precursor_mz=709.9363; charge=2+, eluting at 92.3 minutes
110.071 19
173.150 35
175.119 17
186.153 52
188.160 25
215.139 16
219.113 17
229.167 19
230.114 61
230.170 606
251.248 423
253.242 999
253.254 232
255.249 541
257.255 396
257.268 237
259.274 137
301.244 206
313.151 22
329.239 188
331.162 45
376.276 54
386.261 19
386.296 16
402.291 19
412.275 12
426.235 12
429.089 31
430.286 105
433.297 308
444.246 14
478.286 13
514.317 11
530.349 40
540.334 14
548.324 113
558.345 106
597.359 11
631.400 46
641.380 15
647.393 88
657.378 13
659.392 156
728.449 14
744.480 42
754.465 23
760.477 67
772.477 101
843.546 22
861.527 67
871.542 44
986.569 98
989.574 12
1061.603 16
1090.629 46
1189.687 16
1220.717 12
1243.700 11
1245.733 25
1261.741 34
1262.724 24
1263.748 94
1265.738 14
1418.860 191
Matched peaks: y1 at 376.28, y2 at 433.30, y3 at 548.32, y4 at 647.39, y5 at 760.48, y6 at 861.53, y7 at 989.57, y8 at 1090.63, b1 at 329.24, b2 at 430.29, b3 at 558.35, b4 at 659.39, b5 at 772.48, b6 at 871.54, b7 at 986.57, b2-H2O at 412.28, b3-H2O at 540.33, b4-H2O at 641.38, b5-H2O at 754.47, a1 at 301.24, a2 at 402.29, a3 at 530.35, a4 at 631.40, a5 at 744.48, a6 at 843.55, prec at 1418.86, int(TQT-H2O) at 313.15, int(TQT) at 331.16, int(TQTL) at 444.25, cleaved tag at 230.17
Match: (tmt)-VTQTLVDGK(tmt)
Chance of being right: 0.99
Elemental formula: C57[13C]8H113N13[15N]2O19
Calculated mass: 1417.8546 Da
Residues whose order the peaks leave open: none

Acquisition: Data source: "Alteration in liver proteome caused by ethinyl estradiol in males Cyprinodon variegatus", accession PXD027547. Taxonomy: Cyprinodon variegatus. The peptides result from digestion with trypsin. The instrument used was LTQ Orbitrap Elite.